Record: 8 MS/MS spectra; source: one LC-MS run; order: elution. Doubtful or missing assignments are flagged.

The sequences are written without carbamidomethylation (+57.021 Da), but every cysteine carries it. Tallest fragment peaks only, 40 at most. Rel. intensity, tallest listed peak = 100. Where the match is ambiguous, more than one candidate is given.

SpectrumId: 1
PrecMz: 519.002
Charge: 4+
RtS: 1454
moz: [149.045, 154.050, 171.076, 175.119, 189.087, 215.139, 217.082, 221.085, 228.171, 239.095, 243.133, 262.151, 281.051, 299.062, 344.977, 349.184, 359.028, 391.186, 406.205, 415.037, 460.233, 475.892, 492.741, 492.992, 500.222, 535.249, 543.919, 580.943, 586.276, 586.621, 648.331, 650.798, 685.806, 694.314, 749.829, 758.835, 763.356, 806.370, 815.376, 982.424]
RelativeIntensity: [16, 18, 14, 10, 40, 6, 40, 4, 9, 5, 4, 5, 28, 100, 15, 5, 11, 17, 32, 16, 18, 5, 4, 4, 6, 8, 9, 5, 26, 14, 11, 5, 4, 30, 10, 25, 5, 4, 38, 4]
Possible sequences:
- SEVKLESEHDRDLEGSSR (confidence 99%)
Modified residues: none | Molecular formula: C83H137N27O35 | Monoisotopic mass: 2071.9770 Da | Intensity explained: 60%
Peak assignments: 175.119 [y1+], 189.087 [a2+], 215.139 [int. LE-CO], 217.082 [b2+], 228.171 [int. VK], 243.133 [int. LE], 262.151 [y2+], 349.184 [y3+], 391.186 [y10+++], 406.205 [y4+], 460.233 [y8++], 475.892 [b12+++], 535.249 [y5+], 543.919 [y14+++], 586.276 [y10++], 586.621 [y15+++], 648.331 [y6+], 650.798 [y11++], 685.806 [y12-NH3++], 694.314 [y12++], 749.829 [y13-H2O++], 758.835 [y13++], 763.356 [y7+], 806.370 [y14-H2O++], 815.376 [y14++]

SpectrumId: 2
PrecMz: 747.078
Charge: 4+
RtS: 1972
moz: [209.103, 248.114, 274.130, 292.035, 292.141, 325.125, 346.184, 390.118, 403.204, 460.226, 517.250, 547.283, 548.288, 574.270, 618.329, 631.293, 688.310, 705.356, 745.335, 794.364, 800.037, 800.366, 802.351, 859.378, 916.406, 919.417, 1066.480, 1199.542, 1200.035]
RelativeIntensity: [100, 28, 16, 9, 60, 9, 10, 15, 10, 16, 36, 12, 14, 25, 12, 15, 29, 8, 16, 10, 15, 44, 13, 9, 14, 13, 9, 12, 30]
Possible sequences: not identified

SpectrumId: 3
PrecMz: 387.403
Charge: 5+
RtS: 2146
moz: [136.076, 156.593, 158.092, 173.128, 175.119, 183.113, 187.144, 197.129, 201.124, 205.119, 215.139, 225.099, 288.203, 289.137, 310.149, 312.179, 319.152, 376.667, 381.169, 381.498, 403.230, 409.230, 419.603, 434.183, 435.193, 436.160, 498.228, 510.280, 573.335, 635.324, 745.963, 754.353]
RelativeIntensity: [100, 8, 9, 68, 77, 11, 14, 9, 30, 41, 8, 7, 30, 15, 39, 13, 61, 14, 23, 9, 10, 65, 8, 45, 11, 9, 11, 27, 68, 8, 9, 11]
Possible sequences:
- GEKVEVSHVTLEDTPHR (confidence 90%)
Modified residues: none | Molecular formula: C82H133N25O29 | Monoisotopic mass: 1931.9701 Da | Intensity explained: 29%
Peak assignments: 156.593 [y2++], 158.092 [y1-NH3+], 175.119 [y1+], 205.119 [y3++], 312.179 [y2+], 409.230 [y3+], 510.280 [y4+], 754.353 [y6+]

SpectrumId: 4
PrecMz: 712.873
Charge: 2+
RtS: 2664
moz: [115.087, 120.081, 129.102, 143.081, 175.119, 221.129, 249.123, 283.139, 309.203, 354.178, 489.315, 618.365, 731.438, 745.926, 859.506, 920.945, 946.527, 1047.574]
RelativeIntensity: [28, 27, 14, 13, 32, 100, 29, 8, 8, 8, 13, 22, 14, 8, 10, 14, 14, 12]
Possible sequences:
- TFETSQLESVKR (confidence 99%)
Modified residues: none | Molecular formula: C61H101N17O22 | Monoisotopic mass: 1423.7307 Da | Intensity explained: 73%
Peak assignments: 120.081 [immonium F], 175.119 [y1+], 221.129 [a2+], 249.123 [b2+], 489.315 [y4+], 618.365 [y5+], 731.438 [y6+], 859.506 [y7+], 946.527 [y8+], 1047.574 [y9+]

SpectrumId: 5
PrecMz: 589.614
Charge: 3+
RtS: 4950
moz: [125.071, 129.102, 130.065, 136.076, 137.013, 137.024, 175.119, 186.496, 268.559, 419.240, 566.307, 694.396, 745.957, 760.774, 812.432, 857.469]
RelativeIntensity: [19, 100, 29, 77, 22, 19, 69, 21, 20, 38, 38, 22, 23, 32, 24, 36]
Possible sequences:
- MNEGVSYEYKFPFR (confidence 90%)
Modified residues: none | Molecular formula: C82H115N19O23S | Monoisotopic mass: 1765.8134 Da | Intensity explained: 48%
Peak assignments: 136.076 [immonium Y], 175.119 [y1+], 419.240 [y3+], 566.307 [y4+], 694.396 [y5+], 857.469 [y6+]

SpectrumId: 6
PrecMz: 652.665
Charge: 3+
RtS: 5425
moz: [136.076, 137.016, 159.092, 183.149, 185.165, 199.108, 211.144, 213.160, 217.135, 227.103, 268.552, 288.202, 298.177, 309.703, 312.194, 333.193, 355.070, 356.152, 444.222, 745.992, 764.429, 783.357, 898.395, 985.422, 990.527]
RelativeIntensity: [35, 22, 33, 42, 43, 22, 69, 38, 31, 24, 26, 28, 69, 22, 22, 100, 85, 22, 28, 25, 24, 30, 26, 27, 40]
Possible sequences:
- KIPLSPFSTSDSAYEWK (confidence 90%)
Modified residues: none | Molecular formula: C91H134N20O28 | Monoisotopic mass: 1954.9676 Da | Intensity explained: 40% | Protein's organism: Rattus norvegicus
Peak assignments: 136.076 [immonium Y], 159.092 [immonium W], 298.177 [int. PLS], 309.703 [b6-H2O++], 333.193 [y2+], 444.222 [y3-H2O+], 783.357 [y6+], 898.395 [y7+], 985.422 [y8+]

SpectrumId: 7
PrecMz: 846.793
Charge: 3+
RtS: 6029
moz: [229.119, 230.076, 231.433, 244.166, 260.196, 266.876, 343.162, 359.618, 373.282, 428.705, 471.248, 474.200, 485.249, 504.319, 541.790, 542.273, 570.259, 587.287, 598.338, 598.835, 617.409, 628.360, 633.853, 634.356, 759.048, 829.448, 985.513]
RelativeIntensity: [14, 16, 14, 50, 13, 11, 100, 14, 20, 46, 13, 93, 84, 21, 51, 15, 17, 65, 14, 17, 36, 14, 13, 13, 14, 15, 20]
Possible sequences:
- FRAHETNLLIATSVVEEGVDIPK (confidence 90%)
Modified residues: none | Molecular formula: C113H184N30O36 | Monoisotopic mass: 2537.3490 Da | Intensity explained: 39% | Protein's organism: Rattus norvegicus
Peak assignments: 244.166 [y2+], 428.705 [b7++], 485.249 [b8++], 541.790 [b9++], 598.338 [b10++], 598.835 [b10++ isotope], 628.360 [y6+], 633.853 [b11++], 634.356 [b11++ isotope], 985.513 [y9+]

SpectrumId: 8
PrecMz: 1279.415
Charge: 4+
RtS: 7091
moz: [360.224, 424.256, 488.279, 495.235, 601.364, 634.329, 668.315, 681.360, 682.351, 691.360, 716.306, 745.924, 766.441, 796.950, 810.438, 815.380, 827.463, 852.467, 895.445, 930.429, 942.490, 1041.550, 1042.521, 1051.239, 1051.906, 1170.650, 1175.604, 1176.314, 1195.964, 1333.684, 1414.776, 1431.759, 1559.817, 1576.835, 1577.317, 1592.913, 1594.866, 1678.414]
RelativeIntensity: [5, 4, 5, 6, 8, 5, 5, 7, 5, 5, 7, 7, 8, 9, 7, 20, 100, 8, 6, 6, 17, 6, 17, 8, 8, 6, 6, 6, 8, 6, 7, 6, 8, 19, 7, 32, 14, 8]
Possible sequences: unidentified

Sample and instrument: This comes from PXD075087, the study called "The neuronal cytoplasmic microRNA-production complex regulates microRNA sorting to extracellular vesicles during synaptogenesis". Sample organism: Rattus norvegicus. Proteomics of TRBP immunoprecipitates from rat primary neurons at 7 days in vitro, to find TRBP-interacting RNA-binding proteins. The study links TRBP to microRNA sorting into extracellular vesicles. Only TRBP immunoprecipitation runs are shown here. Conditions of this sample: material: primary embryonic neurons; time: 7 days in vitro; treatment: TRBP antibody immunoprecipitation. The digestion used trypsin. These spectra were measured on Q Exactive Plus.